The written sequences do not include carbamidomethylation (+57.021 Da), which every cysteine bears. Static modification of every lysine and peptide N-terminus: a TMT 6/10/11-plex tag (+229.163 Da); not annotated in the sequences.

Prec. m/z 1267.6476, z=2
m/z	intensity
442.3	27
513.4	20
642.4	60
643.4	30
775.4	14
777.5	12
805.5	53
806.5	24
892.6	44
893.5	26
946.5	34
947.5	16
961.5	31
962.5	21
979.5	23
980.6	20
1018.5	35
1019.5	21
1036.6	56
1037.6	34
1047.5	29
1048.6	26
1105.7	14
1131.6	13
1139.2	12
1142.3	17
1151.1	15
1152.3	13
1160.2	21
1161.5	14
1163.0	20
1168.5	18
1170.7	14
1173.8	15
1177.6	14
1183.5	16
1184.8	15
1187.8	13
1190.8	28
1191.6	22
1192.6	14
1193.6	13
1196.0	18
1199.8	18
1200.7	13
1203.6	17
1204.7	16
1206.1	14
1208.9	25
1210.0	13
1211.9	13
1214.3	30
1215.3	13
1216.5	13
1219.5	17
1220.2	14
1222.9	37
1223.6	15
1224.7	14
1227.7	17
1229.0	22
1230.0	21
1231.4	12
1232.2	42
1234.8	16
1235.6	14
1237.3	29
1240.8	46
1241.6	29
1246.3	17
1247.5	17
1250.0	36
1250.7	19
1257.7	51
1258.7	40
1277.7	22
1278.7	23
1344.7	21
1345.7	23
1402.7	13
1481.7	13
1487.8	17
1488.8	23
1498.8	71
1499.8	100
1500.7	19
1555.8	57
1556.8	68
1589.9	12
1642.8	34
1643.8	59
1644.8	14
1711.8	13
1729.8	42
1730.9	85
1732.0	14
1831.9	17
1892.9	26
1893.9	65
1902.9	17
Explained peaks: 775.4 -> y7+, 946.5 -> y9+ +GN, 1047.5 -> y10+ +T, 1257.7 -> y12+ +PL, 1344.7 -> y13+ +S, 1498.8 -> y15+ +PG, 1555.8 -> y16+ +G, 1642.8 -> y17+ +S, 1729.8 -> y18+ +S, 1892.9 -> y19+ +Y, 442.3 -> b2+ +VI, 513.4 -> b3+ +A, 642.4 -> b4+ +E, 805.5 -> b5+ +Y, 892.6 -> b6+ +S, 979.5 -> b7+ +S, 1036.6 -> b8+ +G, 1190.8 -> b10+ +PG, 1277.7 -> b11+ +S, 1487.8 -> b13+ +PL, 1711.8 -> y18-H2O+, 961.5 -> b7-H2O+, 1018.5 -> b8-H2O+, 777.5 -> a5+, 1105.7 -> a9+, 643.4 -> b4+ iso1, 806.5 -> b5+ iso1, 893.5 -> b6+ iso1, 947.5 -> y9+ iso1, 962.5 -> b7-H2O+ iso1, 1019.5 -> b8-H2O+ iso1, 1037.6 -> b8+ iso1, 1191.6 -> b10+ iso1, 1556.8 -> y16+ iso1
Match: VIAEYSSGPGSPLTGNAATEEVR (very strong)
Elemental formula: C106[13C]4H177N28[15N]O39
Calculated mass: 2533.2863 Da
Matched intensity: 43%
Protein match: Collagen alpha-1(XII) chain (Col12a1, Q60847)
Taxon: Mus musculus
Observed mass: 2533.281 Da
Peptide ends: one end was not made by the enzyme

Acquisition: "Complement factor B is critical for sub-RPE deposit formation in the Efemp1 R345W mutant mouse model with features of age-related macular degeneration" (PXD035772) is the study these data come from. In terms of species, the sample is from Mus musculus. Cleaved with trypsin. Instrument and fragmentation method: Orbitrap Fusion Lumos, CID. Expect fragment mass errors of up to 0.5 m/z.